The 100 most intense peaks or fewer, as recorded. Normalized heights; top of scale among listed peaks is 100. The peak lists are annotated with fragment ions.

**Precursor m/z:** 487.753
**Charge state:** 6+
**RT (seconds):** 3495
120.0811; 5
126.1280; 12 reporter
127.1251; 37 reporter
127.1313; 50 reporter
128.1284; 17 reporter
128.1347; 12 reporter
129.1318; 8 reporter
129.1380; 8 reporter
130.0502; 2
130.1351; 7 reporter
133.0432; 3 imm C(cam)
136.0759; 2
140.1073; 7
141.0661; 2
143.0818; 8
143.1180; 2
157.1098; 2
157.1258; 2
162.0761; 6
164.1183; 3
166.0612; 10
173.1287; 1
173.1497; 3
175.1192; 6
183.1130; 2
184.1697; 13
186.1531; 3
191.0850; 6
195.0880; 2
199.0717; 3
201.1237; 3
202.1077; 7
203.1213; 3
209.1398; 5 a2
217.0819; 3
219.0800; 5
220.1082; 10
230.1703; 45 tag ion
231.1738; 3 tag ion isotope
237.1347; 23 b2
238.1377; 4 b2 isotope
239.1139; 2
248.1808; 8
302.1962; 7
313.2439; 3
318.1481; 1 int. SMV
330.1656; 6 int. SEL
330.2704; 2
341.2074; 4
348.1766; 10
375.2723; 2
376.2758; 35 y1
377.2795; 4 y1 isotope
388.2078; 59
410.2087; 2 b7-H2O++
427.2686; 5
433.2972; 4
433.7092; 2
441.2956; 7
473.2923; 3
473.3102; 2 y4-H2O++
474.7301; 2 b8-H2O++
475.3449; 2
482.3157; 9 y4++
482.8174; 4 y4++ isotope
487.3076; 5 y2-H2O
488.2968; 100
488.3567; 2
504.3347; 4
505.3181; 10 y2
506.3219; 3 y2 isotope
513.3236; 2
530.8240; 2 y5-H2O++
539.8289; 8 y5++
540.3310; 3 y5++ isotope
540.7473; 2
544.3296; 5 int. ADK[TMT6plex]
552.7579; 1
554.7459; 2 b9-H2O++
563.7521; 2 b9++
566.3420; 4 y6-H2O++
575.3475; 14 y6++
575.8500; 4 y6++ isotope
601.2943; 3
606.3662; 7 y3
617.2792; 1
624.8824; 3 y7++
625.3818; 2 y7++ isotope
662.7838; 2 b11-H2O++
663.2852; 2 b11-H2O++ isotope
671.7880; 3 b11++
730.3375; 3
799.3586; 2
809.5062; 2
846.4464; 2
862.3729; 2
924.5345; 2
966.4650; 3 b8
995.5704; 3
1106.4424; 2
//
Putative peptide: VHTVRDEEC[Carbamidomethyl]SELSMVADK[TMT6plex]TEK[TMT6plex]
Match probability: 0.99
PTMs: carbamidomethylation on C9, a TMT 6/10/11-plex tag on K18 and a TMT 6/10/11-plex tag on K21
Chemical formula: C116[13C]8H207N31[15N]2O43S2
Calculated monoisotopic mass: 2920.4676 Da
Measured neutral mass: 2920.474 Da

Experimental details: Origin (species): Mus musculus. Recorded for this sample: material: liver. The protease used was trypsin. These spectra were measured on Q Exactive HF.